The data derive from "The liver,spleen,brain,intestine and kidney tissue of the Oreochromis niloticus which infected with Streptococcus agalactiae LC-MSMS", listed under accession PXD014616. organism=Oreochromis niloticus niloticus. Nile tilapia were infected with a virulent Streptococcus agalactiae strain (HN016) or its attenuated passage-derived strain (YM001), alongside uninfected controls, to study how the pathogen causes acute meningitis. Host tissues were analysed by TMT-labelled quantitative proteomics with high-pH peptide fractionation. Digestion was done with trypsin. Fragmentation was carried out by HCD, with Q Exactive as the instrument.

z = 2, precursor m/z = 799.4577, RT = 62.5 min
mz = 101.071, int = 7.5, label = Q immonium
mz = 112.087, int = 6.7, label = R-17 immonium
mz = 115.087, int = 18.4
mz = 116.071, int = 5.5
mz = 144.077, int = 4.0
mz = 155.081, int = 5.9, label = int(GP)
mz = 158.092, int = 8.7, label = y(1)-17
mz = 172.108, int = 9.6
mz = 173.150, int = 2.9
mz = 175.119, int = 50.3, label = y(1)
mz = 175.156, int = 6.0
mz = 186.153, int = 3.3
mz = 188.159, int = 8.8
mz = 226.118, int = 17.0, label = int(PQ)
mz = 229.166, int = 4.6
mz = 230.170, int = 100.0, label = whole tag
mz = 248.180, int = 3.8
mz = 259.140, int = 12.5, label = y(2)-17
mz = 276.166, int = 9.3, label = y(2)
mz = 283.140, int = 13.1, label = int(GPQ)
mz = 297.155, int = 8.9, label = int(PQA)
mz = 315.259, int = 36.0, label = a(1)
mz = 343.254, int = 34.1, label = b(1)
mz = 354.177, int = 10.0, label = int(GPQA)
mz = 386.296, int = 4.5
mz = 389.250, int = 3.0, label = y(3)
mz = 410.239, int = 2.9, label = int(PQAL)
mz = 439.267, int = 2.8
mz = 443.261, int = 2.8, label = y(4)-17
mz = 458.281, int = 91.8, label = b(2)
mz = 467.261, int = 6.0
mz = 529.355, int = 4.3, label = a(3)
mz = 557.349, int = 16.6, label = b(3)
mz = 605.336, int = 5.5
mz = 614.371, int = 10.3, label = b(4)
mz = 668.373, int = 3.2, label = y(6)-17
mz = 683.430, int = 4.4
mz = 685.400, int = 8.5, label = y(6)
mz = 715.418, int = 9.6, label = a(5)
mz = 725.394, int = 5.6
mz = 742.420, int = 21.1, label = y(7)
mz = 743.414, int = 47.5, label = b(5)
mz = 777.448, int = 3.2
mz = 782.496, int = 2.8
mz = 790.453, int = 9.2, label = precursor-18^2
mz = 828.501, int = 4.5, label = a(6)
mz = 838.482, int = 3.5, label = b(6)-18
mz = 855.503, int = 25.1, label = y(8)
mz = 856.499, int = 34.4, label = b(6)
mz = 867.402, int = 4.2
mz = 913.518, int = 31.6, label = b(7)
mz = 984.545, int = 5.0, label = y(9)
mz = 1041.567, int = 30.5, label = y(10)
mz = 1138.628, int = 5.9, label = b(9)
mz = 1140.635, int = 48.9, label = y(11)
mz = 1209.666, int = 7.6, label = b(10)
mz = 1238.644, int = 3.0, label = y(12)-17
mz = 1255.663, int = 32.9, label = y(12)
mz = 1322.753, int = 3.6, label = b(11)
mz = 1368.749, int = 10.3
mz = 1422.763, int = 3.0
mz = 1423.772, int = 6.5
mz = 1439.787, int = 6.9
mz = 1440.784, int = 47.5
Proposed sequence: (tmt)-IDVGEIGPQALTR
Certainty: confident
Modifications: a TMT 6/10/11-plex tag on the N-terminus
Theoretical neutral mass: 1596.9038 Da
Precursor error: -1.9 ppm
Explained intensity: 81%
Backbone bonds with an ion: 11 of 12
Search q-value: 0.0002
From protein: Hemoglobin subunit epsilon 1 (HBE1, A0A669DNM1)
Protein's organism: Oreochromis niloticus
Neutral mass: 1596.901 Da